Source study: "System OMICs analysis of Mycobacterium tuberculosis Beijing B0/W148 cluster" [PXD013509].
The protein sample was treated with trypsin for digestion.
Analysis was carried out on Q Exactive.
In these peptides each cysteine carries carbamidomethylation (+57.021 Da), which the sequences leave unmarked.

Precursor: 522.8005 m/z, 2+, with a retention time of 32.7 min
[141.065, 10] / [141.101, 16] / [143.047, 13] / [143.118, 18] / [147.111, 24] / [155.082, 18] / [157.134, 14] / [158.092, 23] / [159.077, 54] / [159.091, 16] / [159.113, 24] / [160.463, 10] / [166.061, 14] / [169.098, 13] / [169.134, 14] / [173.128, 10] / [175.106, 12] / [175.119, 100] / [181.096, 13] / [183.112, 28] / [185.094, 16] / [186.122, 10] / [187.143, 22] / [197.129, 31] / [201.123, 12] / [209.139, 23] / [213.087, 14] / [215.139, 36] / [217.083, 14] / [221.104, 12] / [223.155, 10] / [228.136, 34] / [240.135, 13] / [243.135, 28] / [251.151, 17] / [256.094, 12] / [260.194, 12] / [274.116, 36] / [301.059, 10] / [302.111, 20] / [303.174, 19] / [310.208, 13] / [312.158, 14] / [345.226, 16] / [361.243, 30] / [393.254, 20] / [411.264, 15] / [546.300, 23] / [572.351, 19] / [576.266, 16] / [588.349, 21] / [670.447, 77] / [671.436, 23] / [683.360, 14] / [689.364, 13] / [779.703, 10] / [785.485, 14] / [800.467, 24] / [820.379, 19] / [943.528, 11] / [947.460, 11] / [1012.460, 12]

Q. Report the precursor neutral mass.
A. Multiplying (m/z − 1.00728) by 2 gives a neutral mass of 1043.586 Da.

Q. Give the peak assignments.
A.
y1 147.111
y2 260.194
y3 361.243
y6 670.447
y7 785.485
y9 943.528
b2 159.077
b2-H2O 141.065

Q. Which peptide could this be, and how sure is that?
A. TGTDPVITLK
ID confidence: 99%

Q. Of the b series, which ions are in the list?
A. b2.